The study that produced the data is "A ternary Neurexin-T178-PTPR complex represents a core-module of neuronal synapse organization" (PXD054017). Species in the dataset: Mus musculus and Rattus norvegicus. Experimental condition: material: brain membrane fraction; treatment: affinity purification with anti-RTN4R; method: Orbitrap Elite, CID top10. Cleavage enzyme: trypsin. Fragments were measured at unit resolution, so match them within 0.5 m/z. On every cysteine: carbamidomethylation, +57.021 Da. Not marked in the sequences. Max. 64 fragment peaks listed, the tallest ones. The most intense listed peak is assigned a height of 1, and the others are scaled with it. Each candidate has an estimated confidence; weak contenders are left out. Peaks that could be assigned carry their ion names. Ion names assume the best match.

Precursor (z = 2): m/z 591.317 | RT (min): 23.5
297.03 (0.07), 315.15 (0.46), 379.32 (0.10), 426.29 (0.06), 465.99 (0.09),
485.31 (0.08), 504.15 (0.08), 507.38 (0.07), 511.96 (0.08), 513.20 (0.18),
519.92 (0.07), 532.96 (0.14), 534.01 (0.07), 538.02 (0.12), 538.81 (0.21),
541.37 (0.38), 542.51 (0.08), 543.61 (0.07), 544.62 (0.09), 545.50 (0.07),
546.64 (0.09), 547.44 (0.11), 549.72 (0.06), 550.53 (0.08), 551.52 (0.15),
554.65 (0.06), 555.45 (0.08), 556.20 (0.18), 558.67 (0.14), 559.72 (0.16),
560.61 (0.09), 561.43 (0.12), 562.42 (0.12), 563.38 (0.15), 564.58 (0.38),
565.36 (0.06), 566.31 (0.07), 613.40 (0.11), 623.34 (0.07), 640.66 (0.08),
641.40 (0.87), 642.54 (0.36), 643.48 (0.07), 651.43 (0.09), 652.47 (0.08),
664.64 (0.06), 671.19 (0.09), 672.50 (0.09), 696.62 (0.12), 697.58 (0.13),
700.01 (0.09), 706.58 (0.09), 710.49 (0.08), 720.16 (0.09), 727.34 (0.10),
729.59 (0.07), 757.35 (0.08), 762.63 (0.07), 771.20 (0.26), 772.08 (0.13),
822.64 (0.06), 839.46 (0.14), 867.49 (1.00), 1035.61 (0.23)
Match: not identified
Measured neutral mass: 1180.619 Da